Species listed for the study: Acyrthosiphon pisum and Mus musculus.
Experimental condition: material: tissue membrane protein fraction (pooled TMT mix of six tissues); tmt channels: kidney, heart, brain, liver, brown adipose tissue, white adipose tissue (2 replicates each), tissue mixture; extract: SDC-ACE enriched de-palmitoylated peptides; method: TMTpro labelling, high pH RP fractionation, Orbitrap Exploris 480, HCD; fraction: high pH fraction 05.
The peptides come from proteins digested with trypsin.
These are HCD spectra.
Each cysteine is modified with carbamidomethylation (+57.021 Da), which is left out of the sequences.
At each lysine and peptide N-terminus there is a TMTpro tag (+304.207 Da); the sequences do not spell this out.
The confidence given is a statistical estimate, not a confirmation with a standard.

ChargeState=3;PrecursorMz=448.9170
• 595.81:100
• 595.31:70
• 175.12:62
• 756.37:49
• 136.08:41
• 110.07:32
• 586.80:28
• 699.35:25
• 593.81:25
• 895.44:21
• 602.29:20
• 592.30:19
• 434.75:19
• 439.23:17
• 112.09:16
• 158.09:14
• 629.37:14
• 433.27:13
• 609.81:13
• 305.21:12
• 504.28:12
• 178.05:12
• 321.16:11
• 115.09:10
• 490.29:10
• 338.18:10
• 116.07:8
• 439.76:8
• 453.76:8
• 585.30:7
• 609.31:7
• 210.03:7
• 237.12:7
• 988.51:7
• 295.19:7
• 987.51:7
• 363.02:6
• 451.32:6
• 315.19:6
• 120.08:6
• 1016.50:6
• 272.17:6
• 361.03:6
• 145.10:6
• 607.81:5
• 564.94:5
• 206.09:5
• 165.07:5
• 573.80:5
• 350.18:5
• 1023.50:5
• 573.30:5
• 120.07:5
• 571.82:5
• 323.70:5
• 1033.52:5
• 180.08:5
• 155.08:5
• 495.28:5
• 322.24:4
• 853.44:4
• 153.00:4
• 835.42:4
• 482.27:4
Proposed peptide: QRGPYTYR
P(correct): 99%
Close rivals: none
PTMs: only the fixed ones
Theoretical neutral mass: 1343.7271 Da
Precursor error: +1.6 ppm
Backbone bonds with an ion: 7 of 7
Taxon: Mus musculus
Order taken from the database: none
Matched peaks:
• 595.81:100 <unassigned>
• 595.31:70 <unassigned>
• 175.12:62 <y1>
• 756.37:49 <y6>
• 136.08:41 <Y immonium>
• 110.07:32 <unassigned>
• 586.80:28 <unassigned>
• 699.35:25 <y5>
• 593.81:25 <unassigned>
• 895.44:21 <y7-NH3>
• 602.29:20 <y4>
• 592.30:19 <unassigned>
• 434.75:19 <unassigned>
• 439.23:17 <y3>
• 112.09:16 <R-NH3 immonium>
• 158.09:14 <y1-NH3>
• 629.37:14 <b3-NH3>
• 433.27:13 <b1>
• 609.81:13 <unassigned>
• 305.21:12 <tag ion>
• 504.28:12 <b6²⁺>
• 178.05:12 <unassigned>
• 321.16:11 <y2-NH3>
• 115.09:10 <unassigned>
• 490.29:10 <unassigned>
• 338.18:10 <y2>
• 116.07:8 <unassigned>
• 439.76:8 <unassigned>
• 453.76:8 <b5²⁺>
• 585.30:7 <unassigned>
• 609.31:7 <unassigned>
• 210.03:7 <unassigned>
• 237.12:7 <unassigned>
• 988.51:7 <unassigned>
• 295.19:7 <b2²⁺>
• 987.51:7 <unassigned>
• 363.02:6 <unassigned>
• 451.32:6 <unassigned>
• 315.19:6 <b3-NH3²⁺>
• 120.08:6 <unassigned>
• 1016.50:6 <unassigned>
• 272.17:6 <unassigned>
• 361.03:6 <unassigned>
• 145.10:6 <unassigned>
• 607.81:5 <unassigned>
• 564.94:5 <unassigned>
• 206.09:5 <unassigned>
• 165.07:5 <unassigned>
• 573.80:5 <unassigned>
• 350.18:5 <y5²⁺>
• 1023.50:5 <unassigned>
• 573.30:5 <unassigned>
• 120.07:5 <unassigned>
• 571.82:5 <unassigned>
• 323.70:5 <b3²⁺>
• 1033.52:5 <unassigned>
• 180.08:5 <unassigned>
• 155.08:5 <unassigned>
• 495.28:5 <b6-H2O²⁺>
• 322.24:4 <unassigned>
• 853.44:4 <unassigned>
• 153.00:4 <unassigned>
• 835.42:4 <unassigned>
• 482.27:4 <unassigned>